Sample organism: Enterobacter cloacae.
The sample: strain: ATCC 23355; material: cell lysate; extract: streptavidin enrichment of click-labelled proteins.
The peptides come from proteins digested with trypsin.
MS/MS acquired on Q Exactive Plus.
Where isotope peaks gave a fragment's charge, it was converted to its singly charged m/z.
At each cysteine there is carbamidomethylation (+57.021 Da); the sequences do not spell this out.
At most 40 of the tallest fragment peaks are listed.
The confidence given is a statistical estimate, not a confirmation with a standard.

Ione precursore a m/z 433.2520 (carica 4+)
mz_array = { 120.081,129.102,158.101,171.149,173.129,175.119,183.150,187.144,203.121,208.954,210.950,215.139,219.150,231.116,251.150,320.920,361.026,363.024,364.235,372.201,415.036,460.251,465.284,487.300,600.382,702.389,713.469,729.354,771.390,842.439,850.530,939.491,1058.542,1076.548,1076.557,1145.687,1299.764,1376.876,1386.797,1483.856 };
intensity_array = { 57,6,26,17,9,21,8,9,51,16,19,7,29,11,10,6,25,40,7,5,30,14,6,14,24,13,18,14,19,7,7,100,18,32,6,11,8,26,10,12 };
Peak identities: 175.119 -> y1, 487.300 -> y4, 600.382 -> y5, 713.469 -> y6, 850.530 -> y7, 1299.764 -> y11, 1386.797 -> y12, 1483.856 -> y13, 1145.687 -> y10-NH3, 219.150 -> a2, 364.235 -> internal IHL, 120.081 -> F immonium
Best match: FVPSHQAIHLLQIAR [very high]
Modified residues: none
Formula: C80H128N24O19
Theoretical neutral mass: 1728.9788 Da
Precursor error: +0.1 ppm
Share of listed intensity explained: 29%
Bond coverage: 8 of 14